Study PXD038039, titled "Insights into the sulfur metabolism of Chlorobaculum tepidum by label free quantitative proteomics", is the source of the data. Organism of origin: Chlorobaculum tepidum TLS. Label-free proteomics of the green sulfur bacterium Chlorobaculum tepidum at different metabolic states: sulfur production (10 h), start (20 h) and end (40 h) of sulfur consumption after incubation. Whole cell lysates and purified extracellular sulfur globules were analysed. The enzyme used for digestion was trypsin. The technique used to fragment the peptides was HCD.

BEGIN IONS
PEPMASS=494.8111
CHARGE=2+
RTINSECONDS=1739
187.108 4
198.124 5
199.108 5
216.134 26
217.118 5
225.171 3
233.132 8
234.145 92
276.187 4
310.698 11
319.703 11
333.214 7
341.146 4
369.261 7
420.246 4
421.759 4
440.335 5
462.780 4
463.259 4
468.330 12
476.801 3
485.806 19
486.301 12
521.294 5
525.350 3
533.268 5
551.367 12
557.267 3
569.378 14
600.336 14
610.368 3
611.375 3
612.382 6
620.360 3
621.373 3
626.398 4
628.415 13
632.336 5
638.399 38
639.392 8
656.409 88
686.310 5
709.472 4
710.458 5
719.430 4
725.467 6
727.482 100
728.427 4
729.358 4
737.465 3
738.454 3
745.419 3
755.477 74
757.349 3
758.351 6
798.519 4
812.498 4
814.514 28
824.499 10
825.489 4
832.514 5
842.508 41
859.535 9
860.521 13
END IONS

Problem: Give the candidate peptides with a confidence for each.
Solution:
  RIVVTSVSK: 99%

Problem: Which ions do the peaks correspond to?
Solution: a7 (727.482) | y2 (234.145) | b6 (656.409) | b7 (755.477) | b8 (842.508) | b6-H2O (638.399) | a8 (814.514) | y2-H2O (216.134) | precursor-H2O^2 (485.806) | b5 (569.378) | a6 (628.415) | b4 (468.330) | precursor-NH3^2 (486.301) | b5-H2O (551.367) | b6-H2O^2 (319.703) | b8-H2O (824.499) | b3 (369.261) | y3 (333.214) | y5 (521.294) | y2-NH3 (217.118) | y8 (832.514) | a4 (440.335) | y4 (420.246) | y7 (719.430) | b5-H2O^2 (276.187) | b8-NH3 (825.489) | b8^2 (421.759) | internal SV (187.108) | b7-H2O (737.465) | b7-NH3 (738.454) | y6 (620.360)

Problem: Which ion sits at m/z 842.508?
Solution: That peak, m/z 842.508, is b8: the first 8 residues (RIVVTSVS), charge 1+.